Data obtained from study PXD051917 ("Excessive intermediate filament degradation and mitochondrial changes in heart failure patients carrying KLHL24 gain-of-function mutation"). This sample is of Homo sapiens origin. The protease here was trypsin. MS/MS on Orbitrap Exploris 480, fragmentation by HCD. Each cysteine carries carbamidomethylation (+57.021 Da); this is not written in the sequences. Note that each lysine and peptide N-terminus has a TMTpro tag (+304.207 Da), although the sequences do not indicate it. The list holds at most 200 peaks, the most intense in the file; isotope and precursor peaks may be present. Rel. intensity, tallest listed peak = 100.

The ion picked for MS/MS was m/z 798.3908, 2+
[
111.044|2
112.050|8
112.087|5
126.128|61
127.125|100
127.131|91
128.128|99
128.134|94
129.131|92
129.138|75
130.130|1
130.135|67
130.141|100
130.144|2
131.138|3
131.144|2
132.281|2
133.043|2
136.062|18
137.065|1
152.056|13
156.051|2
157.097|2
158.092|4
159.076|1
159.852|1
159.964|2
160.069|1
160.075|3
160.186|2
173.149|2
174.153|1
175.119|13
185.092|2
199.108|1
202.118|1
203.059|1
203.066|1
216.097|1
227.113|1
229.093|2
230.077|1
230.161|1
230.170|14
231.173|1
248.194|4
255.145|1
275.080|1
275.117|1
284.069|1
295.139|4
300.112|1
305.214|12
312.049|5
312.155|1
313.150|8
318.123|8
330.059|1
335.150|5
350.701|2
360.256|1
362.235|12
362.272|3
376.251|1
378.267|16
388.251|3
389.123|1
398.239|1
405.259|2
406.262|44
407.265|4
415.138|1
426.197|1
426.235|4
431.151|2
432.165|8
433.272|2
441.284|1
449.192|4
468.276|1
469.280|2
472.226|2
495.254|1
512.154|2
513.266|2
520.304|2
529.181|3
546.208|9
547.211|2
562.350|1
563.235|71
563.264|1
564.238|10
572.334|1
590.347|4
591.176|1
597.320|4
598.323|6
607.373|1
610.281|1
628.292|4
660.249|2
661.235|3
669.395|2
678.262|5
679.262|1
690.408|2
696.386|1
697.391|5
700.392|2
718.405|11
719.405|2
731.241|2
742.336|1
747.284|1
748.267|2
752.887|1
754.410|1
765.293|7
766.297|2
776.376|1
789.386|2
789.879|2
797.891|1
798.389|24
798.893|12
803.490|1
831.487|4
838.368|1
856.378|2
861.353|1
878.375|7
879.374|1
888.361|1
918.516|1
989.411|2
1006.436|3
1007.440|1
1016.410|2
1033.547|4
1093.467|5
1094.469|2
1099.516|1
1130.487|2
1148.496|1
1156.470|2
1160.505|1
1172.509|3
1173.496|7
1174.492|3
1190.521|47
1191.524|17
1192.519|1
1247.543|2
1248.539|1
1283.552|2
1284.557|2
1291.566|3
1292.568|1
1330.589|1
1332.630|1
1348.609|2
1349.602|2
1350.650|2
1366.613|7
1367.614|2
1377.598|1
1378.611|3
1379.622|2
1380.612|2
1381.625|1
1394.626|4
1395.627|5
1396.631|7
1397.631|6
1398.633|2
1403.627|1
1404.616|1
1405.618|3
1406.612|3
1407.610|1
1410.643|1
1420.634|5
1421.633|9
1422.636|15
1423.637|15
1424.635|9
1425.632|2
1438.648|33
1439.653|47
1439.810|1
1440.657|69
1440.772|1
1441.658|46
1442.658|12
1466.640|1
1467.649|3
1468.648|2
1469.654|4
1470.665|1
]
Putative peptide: TPSQLSDNNCR
Posterior probability: 99%
Elemental formula: C57[13C]7H107N19[15N]2O24S
Error: -1.5 ppm
Share of listed intensity explained: 70%
Bonds covered: 10 of 10
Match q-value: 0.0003
Source protein: Vacuolar protein sorting-associated protein 26B (VPS26B, Q4G0F5)
Residues: 325-335
Species: Homo sapiens
Observed mass: 1594.767 Da
Residues whose order the peaks leave open: none
Interpreted peaks: immonium R-NH3 = 112.087 | tag reporter = 126.128 | tag reporter = 127.125 | tag reporter = 127.131 | tag reporter = 128.128 | tag reporter = 128.134 | tag reporter = 129.131 | tag reporter = 129.138 | tag reporter = 130.130 | tag reporter = 130.135 | tag reporter = 130.141 | tag reporter = 130.144 | tag reporter = 131.138 | tag reporter = 131.144 | immonium C(cam) = 133.043 | int PS-CO = 157.097 | y1-NH3 = 158.092 | y1 = 175.119 | int PS = 185.092 | int SD = 203.066 | int SQ = 216.097 | int NN = 229.093 | int DN = 230.077 | int NC = 275.080 | int PSQ-H2O = 295.139 | whole tag = 305.214 | int PSQ = 313.150 | y2-NH3 = 318.123 | y2 = 335.150 | a1 = 378.267 | int NNC = 389.123 | b1 = 406.262 | b1 13C = 407.265 | int PSQL = 426.235 | int SDNN = 431.151 | y3-NH3 = 432.165 | y3 = 449.192 | int PSQLS = 513.266 | y4-NH3 = 546.208 | y4-NH3 13C = 547.211 | a3 = 562.350 | y4 = 563.235 | y4 13C = 564.238 | b3-H2O = 572.334 | b3 = 590.347 | int PSQLSD = 628.292 | y5-H2O = 660.249 | y5-NH3 = 661.235 | y5 = 678.262 | y5 13C = 679.262 | a4 = 690.408 | b4-H2O = 700.392 | b4 = 718.405 | b4 13C = 719.405 | y6-H2O = 747.284 | y6-NH3 = 748.267 | y6 = 765.293 | y6 13C = 766.297 | parent-H2O^2+ = 789.386 | parent^2+ = 798.389 | parent^2+ 13C = 798.893 | a5 = 803.490 | b5 = 831.487 | y7-NH3 = 861.353 | y7 = 878.375 | y7 13C = 879.374 | b6 = 918.516 | y8-NH3 = 989.411 | y8 = 1006.436 | y8 13C = 1007.440 | b7 = 1033.547 | y9 = 1093.467 | y9 13C = 1094.469 | y10-H2O = 1172.509 | y10-NH3 = 1173.496 | y10-NH3 13C = 1174.492 | y10 = 1190.521 | y10 13C = 1191.524 | y10 13C2 = 1192.519